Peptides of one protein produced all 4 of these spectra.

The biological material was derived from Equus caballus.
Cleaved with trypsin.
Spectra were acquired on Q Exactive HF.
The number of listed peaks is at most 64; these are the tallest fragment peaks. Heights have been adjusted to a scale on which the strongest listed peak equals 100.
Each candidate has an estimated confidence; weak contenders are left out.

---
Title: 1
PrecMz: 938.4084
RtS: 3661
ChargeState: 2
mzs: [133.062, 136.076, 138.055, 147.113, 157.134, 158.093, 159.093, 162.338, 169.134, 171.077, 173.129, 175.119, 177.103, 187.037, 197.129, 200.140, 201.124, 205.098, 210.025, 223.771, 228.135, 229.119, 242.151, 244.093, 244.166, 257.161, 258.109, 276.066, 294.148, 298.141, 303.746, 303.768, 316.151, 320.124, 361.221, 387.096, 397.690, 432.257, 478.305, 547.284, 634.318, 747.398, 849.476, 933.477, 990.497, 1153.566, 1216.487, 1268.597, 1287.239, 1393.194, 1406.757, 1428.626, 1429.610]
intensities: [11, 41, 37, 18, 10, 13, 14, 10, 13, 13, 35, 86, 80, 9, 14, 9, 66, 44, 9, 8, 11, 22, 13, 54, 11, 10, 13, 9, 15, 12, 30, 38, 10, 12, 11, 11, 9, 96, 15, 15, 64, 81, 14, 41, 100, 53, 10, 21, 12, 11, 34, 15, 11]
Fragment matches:
990.50 y9
432.26 y4
175.12 y1
747.40 y7
177.10 a2
201.12 LS internal
634.32 y6
244.09 DQ internal
1153.57 y10
205.10 b2
933.48 y8
136.08 immonium Y
173.13 LS-CO internal
1268.60 y11
1428.63 y12
547.28 y5
159.09 immonium W
158.09 y1-NH3
320.12 b3
298.14 LSD-H2O internal
361.22 y3
257.16 y2-NH3
316.15 LSD internal
276.07 C[Carbamidomethyl]D internal
Peptide candidates:
1. GFDQC[Carbamidomethyl]DYGWLSDASVR (secure)

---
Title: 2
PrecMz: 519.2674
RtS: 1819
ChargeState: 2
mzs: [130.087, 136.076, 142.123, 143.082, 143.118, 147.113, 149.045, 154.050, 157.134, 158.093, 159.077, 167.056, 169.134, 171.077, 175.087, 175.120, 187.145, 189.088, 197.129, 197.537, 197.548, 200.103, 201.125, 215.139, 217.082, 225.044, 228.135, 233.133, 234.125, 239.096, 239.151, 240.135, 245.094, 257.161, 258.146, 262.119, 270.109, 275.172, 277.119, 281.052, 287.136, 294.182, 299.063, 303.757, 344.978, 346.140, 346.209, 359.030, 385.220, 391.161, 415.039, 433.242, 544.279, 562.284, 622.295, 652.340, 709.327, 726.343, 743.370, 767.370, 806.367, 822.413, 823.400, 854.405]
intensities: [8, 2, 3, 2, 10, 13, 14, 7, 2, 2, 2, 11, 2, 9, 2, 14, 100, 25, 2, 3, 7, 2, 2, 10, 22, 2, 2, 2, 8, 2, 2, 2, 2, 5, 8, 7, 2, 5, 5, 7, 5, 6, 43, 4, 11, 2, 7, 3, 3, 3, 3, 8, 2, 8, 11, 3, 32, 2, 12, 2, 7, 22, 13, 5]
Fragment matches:
187.15 a2
823.40 y7
147.11 y1
215.14 b2
258.15 y2-NH3
433.24 y4
562.28 y5
130.09 y1-NH3
346.21 y3
806.37 y7-NH3
275.17 y2
257.16 y2-H2O
287.14 SAQ internal
391.16 NFE internal
197.13 b2-H2O
544.28 y5-H2O
Peptide candidates:
1. TLNFESAQK (secure)

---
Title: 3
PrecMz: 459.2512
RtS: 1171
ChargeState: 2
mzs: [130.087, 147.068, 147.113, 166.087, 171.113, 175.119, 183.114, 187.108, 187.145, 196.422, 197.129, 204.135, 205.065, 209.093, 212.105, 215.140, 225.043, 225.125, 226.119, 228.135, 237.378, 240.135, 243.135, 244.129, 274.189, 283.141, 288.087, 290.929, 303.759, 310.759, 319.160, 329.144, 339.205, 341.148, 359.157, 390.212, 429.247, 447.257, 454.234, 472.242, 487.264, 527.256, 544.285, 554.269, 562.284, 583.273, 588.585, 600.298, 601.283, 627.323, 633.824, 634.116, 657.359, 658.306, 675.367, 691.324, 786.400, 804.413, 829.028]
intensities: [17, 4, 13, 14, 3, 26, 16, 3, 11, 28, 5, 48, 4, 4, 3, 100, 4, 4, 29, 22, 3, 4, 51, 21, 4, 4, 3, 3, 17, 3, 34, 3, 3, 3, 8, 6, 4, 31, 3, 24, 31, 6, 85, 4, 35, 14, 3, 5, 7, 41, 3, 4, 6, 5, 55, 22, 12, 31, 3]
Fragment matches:
215.14 a2
675.37 y6
243.14 b2
204.14 y2
562.28 y5
319.16 y3
447.26 y4
804.41 y7
472.24 LDKN[Deamidated] internal
244.13 DK internal
130.09 y1-NH3
147.11 y1
786.40 y7-H2O
359.16 DKN[Deamidated] internal
657.36 y6-H2O
429.25 y4-H2O
225.13 b2-H2O
187.11 y2-NH3
Peptide candidates:
1. IELDKN[Deamidated]GK (secure)

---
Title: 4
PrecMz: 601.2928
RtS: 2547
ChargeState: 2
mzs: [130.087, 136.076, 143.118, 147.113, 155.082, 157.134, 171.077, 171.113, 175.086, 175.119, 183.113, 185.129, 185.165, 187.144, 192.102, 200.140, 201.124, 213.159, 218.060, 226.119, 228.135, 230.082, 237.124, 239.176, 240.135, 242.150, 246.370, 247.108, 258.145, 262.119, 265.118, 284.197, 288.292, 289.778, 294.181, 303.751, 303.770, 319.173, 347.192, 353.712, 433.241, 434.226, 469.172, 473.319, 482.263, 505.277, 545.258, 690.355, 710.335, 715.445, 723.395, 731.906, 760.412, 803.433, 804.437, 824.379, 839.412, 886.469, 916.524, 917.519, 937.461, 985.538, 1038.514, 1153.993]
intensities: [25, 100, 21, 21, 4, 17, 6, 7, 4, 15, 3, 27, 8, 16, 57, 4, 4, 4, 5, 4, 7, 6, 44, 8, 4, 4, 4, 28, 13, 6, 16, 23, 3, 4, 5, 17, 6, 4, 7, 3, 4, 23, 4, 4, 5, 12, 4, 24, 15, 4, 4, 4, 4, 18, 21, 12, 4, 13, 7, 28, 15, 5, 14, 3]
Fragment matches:
136.08 immonium Y
237.12 a2
247.11 b2-H2O
130.09 y1-NH3
434.23 y4
147.11 y1
265.12 b2
710.34 y6
937.46 y8
1038.51 y9
258.15 y2-H2O
824.38 y7
347.19 y3
545.26 y5-H2O
Peptide candidates:
1. YTLNFESAQ[Deamidated]K (secure)

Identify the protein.
Versican core protein (VCAN, A0A5F5PVK6).